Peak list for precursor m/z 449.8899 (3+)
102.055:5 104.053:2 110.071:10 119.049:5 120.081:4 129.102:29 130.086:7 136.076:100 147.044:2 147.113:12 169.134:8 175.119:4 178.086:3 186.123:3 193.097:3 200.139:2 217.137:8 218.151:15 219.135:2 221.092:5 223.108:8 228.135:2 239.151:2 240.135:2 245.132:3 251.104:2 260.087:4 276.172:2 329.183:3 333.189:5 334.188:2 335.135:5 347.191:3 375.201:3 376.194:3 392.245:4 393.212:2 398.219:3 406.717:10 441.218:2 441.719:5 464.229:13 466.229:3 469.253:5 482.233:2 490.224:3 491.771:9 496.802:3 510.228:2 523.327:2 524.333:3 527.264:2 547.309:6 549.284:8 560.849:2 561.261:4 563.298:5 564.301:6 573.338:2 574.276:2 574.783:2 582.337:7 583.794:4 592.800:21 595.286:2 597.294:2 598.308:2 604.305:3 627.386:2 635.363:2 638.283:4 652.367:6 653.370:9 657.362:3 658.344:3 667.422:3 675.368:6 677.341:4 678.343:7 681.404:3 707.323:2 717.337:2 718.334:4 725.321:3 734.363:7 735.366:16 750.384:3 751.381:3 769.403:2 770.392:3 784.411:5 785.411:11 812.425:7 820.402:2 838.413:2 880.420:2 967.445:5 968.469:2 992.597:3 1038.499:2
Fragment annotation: 147.11 [y1 +K] | 218.15 [y2 +A] | 347.19 [y3 +E] | 547.31 [y5 +SI] | 675.37 [y6 +Q] | 812.43 [y7 +H] | 406.72 [y7 2+] | 491.77 [y9 2+ +GL] | 549.28 [y10 2+ +D] | 592.80 [y11 2+ +S] | 251.10 [b2 +YS] | 129.10 [y1-H2O] | 130.09 [y1-NH3] | 200.14 [y2-H2O] | 329.18 [y3-H2O] | 657.36 [y6-H2O] | 658.34 [y6-NH3] | 583.79 [y11-H2O 2+] | 223.11 [a2] | 260.09 [internal SDG] | 102.06 [E immonium] | 110.07 [H immonium] | 136.08 [Y immonium]
Putative peptide: YSDGLHQSIEAK (near certain)
PTMs: none
Mass error: +0.9 ppm
Matched intensity: 49%
Protein: Protein translocase subunit SecA (secA, F0RFD6)
Taxon: Cellulophaga lytica
Precursor neutral mass: 1346.648 Da
Stretches of unproven order: G4-L5, S8-I9
Likely co-fragmented peptide: YGNVMASR (2+, m/z 449.22): 175.12 [y1] | 221.09 [b2] | 333.19 [y3] | 335.14 [b3] | 464.23 [y4] | 563.30 [y5] | 677.34 [y6] | 734.36 [y7]

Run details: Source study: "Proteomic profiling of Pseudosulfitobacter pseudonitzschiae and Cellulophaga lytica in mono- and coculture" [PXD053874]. Species listed for the study: Cellulophaga lytica and Pseudosulfitobacter pseudonitzschiae. Cleaved with trypsin. MS2 spectra: HCD, acquired on Orbitrap Exploris 480.